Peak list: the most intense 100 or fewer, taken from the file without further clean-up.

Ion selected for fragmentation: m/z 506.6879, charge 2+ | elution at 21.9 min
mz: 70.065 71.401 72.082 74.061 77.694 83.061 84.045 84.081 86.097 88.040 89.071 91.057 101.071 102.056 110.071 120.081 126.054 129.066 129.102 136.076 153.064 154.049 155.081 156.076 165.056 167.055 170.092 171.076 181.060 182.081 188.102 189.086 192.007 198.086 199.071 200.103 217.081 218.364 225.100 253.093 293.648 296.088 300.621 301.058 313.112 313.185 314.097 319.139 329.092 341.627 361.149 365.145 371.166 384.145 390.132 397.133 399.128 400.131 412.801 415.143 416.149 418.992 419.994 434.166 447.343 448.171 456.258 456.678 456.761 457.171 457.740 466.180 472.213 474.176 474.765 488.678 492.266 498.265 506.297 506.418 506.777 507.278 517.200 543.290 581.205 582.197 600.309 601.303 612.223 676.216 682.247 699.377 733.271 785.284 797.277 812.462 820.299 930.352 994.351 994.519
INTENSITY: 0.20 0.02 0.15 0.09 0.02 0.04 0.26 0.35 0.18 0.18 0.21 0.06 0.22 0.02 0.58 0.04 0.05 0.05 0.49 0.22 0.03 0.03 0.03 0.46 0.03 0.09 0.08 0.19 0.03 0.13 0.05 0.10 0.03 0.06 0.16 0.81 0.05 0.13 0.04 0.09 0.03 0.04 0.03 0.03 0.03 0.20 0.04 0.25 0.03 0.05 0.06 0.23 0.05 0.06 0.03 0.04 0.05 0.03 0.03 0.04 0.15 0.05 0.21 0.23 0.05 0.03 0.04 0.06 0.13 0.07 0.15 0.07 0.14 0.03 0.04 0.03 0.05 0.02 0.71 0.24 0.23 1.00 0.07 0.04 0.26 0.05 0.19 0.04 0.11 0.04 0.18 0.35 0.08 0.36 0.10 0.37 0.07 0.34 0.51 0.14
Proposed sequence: QSDTM[Oxidation]DHY (confident)
Mods: oxidation on M5; Elemental formula: C40H57N11O18S; Calculated monoisotopic mass: 1011.3604 Da; Intensity explained: 24%; Cleavages seen: 6 of 7; Protein's organism: Homo sapiens; Measured neutral mass: 1011.361 Da
Annotated peaks: Imm-T 74.061 | Imm-Q-17 84.045 | Imm-D 88.040 | a1 101.071 | Imm-H 110.071 | Imm-Y 136.076 | y1 182.081 | a2 188.102 | b2-18 198.086 | b2-17 199.071 | b3-18 313.112 | b3-17 314.097 | y2 319.139 | y5^2+ 341.627 | y6-18^2+ 390.132 | int(M[Oxidation]DH) 400.131 | b4-17 415.143 | b7^2+ 416.149 | y3 434.166 | y4-64 517.200 | y4 581.205 | b6-18 676.216 | y5 682.247 | y6 797.277
Apparently also in the isolation window: AQIVKTSQH, charge 2, m/z 506.28; its peaks: y1 156.076 | b2 200.103 | b3 313.185 | y3 371.166 | y4 472.213 | y5 600.309 | y6 699.377 | y7 812.462

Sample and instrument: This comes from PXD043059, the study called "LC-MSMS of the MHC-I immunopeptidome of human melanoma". Sample from Homo sapiens. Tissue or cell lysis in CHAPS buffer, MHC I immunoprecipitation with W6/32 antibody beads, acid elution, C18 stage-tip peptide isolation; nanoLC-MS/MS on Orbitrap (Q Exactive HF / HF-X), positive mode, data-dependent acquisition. The peptides went into the measurement without being digested by a protease.